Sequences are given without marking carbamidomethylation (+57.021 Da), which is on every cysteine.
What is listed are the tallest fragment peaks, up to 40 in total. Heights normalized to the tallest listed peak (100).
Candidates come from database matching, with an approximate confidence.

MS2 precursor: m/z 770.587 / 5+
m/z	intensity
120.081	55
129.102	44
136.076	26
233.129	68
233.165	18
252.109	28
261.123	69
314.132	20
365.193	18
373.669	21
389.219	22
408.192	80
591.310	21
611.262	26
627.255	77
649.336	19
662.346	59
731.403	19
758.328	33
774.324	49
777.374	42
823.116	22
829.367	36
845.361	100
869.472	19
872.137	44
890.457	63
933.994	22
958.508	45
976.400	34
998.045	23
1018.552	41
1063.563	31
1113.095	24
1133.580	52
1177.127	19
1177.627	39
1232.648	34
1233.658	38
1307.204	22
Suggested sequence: HNIM(+15.99)DFAMPYFIQVMKEYLTKVDKLDASESLR
Posterior probability: 0.90
Other contenders: HNIMDFAM(+15.99)PYFIQVMKEYLTKVDKLDASESLR, probability 0.10
Too few site-determining ions to place the modification firmly.
Modifications: oxidation on M4 | Elemental formula: C173H270N42O51S3 | Calculated mass: 3847.8987 Da | Matched intensity: 84% | Bonds covered: 22 of 31 | Protein match: Clathrin heavy chain 1 (CLTC, Q00610) | Residues: 1589-1620 | Neutral mass: 3847.899 Da | Order not shown by the fragments: H1-N2, M4-D5, P9-Y10, Y18-L19, T20-K21, S28-R32
Explained peaks (first sequence):
- 120.081: immonium F
- 136.076: immonium Y
- 233.129: int. PY-CO
- 252.109: b2
- 261.123: int. PY
- 314.132: b5++
- 365.193: b3
- 389.219: int. FIQ
- 408.192: int. PYF
- 591.310: y5
- 627.255: b5
- 649.336: int. PYFIQ
- 662.346: y6
- 731.403: y13++
- 774.324: b6
- 777.374: y7
- 845.361: b7
- 869.472: y15++
- 890.457: y8
- 933.994: y16++
- 958.508: y24+++
- 976.400: b8
- 998.045: y17++
- 1018.552: y9
- 1063.563: y18++
- 1113.095: y19++
- 1133.580: y10
- 1177.127: y20++
- 1177.627: y20++ iso1
- 1232.648: y11
- 1233.658: y21++
- 1307.204: y22++

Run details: The sample comes from Homo sapiens. Sample details: clinical group: histologically normal; time: fetal; material: ovary; extract: basic reversed-phase peptide fractionation; method: basic reversed-phase fractionation, LTQ Orbitrap Elite; fraction: 04. For digestion, trypsin was used. The data were collected using HCD fragmentation.